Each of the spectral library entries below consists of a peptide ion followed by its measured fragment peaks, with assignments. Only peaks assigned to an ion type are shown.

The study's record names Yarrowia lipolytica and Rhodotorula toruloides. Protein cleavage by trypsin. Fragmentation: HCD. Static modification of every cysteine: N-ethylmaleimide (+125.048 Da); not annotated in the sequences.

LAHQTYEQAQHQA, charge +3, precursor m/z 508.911
110.07 30 imm(H)
136.07 100 imm(Y)
200.10 25 y2-H2O
266.12 42 int HQ
322.19 24 b3
337.16 22 y3-H2O
355.17 53 y3
450.24 28 b4
465.22 46 y4-H2O
486.23 26 b8++
551.29 81 b5
554.27 84 y5
665.30 60 y6-NH3
682.32 44 y6
696.34 34 b6-H2O
714.36 54 b6
793.36 27 y7-H2O
811.37 35 y7
843.40 65 b7
971.45 23 b8
Confidence in the match: 0.99

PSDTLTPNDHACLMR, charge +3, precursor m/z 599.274
110.07 11 imm(H)
157.10 23 a2
175.12 15 y1
185.09 17 b2
187.14 13 int TL-CO
215.14 14 int TL
217.08 9 int DT
282.11 7 b3-H2O
286.10 11 int SDT-H2O
300.12 12 b3
304.11 22 int SDT
327.13 9 int PND
401.17 7 b4
428.20 8 y6++
542.74 10 y8++
582.75 11 y9-NH3++
591.26 96 y9++
593.27 10 precursor-H2O+++
632.79 12 y10-H2O++
641.79 33 y10++
647.30 14 y4
698.33 9 y11++
718.34 42 y5
748.85 9 y12++
806.36 13 y13++
841.37 11 y14-NH3++
849.88 22 y14++
855.40 39 y6
970.42 13 y7
1084.46 12 y8
1181.52 100 y9
1282.57 19 y10
Confidence in the match: 0.99

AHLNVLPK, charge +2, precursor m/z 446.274
110.07 30 imm(H)
129.10 26 y1-H2O
130.09 10 y1-NH3
147.11 23 y1
181.11 17 a2
209.10 78 b2
226.16 23 y2-H2O
244.17 100 y2
251.15 14 int HL
322.19 19 b3
327.20 24 int LNV
410.76 56 y7++
436.23 13 b4
507.31 12 a5
535.30 42 b5
570.37 9 y5
620.39 8 a6
648.39 40 b6
683.45 63 y6
Confidence in the match: 0.99

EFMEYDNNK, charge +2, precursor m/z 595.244
120.08 28 imm(F)
129.10 21 y1-H2O
130.09 9 y1-NH3
136.08 11 imm(Y)
147.11 15 y1
249.12 86 a2
259.11 16 b2-H2O
261.09 44 int ME
261.16 13 y2
277.12 32 b2
375.20 17 y3
390.15 39 b3-H2O
457.19 12 y7++
490.23 47 y4
519.20 11 b4-H2O
636.27 12 y5-NH3
653.29 100 y5
764.33 22 y6-H2O
765.31 9 y6-NH3
782.34 92 y6
913.38 86 y7
Confidence in the match: 0.99

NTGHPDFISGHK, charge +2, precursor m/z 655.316
110.07 24 imm(H)
147.11 6 y1
167.09 9 int GH-CO
188.10 3 a2
195.09 7 int GH
216.10 6 b2
284.17 6 y2
382.19 19 a4
392.17 3 b4-H2O
393.15 3 b4-NH3
410.18 34 b4
428.23 8 y4
510.26 4 y9-H2O++
519.26 11 y9++
547.77 13 y10++
582.27 6 b11++
598.30 9 y11++
622.26 3 b6
646.32 28 precursor-H2O++
646.81 34 precursor-NH3++
688.38 9 y6
803.41 4 y7
900.46 100 y8
1026.47 9 b10
1037.51 7 y9
1094.54 11 y10
Confidence in the match: 0.99

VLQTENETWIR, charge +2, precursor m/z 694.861
175.12 16 y1
185.16 31 a2
212.10 5 int QT-H2O
213.16 21 b2
230.11 5 int QT
242.15 8 int LQ
288.20 9 y2
341.22 12 b3
474.28 14 y3
575.33 16 y4
579.78 53 y9-H2O++
636.33 6 y10-H2O++
685.85 7 precursor-H2O++
704.37 9 y5
818.41 35 y6
947.46 33 y7
1048.50 100 y8
1158.55 10 y9-H2O
1159.54 15 y9-NH3
1176.56 52 y9
Confidence in the match: 0.99